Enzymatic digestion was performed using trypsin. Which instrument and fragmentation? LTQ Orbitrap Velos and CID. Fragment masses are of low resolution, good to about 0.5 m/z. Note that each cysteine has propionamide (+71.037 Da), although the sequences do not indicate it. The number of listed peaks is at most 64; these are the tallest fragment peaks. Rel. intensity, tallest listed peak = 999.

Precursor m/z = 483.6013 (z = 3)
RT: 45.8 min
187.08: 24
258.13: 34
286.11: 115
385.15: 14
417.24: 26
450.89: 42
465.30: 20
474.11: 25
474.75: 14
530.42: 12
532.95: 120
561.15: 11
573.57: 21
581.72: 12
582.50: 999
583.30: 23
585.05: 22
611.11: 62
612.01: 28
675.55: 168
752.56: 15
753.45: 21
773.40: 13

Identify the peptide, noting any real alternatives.
VWVYKGDALLER (firm)

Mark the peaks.
  258.13 a2+
  286.11 b2+
  417.24 y3+
  532.95 y9++
  582.50 y10++
  675.55 y11++
  773.40 y7+

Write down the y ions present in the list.
y3, y7, y9, y10 and y11.

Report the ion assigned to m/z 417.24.
The peak at m/z 417.24 belongs to y3+, i.e. the last 3 residues (LER), charge 1+.